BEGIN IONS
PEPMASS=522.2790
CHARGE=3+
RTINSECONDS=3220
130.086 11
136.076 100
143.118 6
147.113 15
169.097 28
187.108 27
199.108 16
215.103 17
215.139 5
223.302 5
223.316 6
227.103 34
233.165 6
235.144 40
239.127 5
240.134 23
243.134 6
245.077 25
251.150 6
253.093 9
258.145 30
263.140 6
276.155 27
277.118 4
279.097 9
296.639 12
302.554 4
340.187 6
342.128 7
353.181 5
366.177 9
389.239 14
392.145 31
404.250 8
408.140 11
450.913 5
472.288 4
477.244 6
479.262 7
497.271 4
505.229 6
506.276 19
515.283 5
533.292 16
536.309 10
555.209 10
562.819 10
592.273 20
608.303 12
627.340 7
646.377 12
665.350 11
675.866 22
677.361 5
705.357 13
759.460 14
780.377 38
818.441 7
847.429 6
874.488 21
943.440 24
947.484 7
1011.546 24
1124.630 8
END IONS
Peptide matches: {"VDPEIHDLIEKEK": "99%"}
Mods: none; Formula: C69H113N17O24; Theoretical neutral mass: 1563.8144 Da; Precursor mass error: +0.5 ppm; Share of listed intensity explained: 40%; Cleavages seen: 11 of 12; Termini: one end was not made by the enzyme
Peak assignments:
- 258.145: y2-H2O
- 276.155: y2
- 187.108: a2
- 1011.546: y8
- 675.866: y11++
- 874.488: y7
- 592.273: int PEIHD
- 506.276: y8++
- 215.103: b2
- 533.292: y4
- 147.113: y1
- 759.460: y6
- 705.357: int PEIHDL
- 646.377: y5
- 130.086: y1-NH3
- 562.819: y9++
- 366.177: int IHD
- 404.250: y3
- 1124.630: y9
- 479.262: int IHDL
- 342.128: int DPE
- 627.340: y10++
- 340.187: int PEI
- 477.244: int PEIH
- 450.913: y11+++
- 515.283: y4-H2O
- 497.271: y8-H2O++

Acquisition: Species of origin: Cajanus cajan. Recorded for this sample: material: leaf. Proteolytic enzyme: trypsin. Instrument | Q Exactive HF.